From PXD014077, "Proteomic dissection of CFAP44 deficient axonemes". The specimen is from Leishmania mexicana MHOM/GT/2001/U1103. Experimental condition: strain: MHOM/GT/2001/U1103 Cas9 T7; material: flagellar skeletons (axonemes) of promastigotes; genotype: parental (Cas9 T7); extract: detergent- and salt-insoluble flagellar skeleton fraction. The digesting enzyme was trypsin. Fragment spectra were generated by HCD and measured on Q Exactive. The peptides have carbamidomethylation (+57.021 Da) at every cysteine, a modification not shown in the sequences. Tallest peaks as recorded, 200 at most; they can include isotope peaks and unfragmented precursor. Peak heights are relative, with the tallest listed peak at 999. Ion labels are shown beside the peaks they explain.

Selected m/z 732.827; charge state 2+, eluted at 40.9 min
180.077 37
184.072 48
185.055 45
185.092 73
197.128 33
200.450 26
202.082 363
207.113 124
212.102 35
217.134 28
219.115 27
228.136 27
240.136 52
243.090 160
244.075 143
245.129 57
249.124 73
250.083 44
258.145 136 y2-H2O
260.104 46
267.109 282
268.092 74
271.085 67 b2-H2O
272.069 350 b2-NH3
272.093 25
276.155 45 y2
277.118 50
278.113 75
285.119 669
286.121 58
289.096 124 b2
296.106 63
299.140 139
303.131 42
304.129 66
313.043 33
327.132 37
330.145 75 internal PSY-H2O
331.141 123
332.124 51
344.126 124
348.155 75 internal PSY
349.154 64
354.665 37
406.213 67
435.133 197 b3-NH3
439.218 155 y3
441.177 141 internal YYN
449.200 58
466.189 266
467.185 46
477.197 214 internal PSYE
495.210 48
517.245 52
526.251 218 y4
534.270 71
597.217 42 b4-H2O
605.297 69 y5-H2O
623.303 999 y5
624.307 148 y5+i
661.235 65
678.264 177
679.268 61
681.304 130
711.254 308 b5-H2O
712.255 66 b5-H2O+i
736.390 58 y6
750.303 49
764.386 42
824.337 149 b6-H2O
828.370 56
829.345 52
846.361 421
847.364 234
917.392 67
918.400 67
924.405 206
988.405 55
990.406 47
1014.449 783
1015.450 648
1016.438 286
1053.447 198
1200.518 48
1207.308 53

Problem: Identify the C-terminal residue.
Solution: K = lysine.

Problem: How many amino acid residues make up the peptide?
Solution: Residues: 11.

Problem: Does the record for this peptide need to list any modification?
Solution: Nope.

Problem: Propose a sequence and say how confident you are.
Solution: QCYYNIPSYEK [99%]
Probable second peptide in the scan: NSTFPAPAPDMCR, charge 2, m/z 732.32; its peaks: b2 202.08, b3 303.13, y3 466.19, y5 678.26, y7 846.36, y8 917.39, y9 1014.45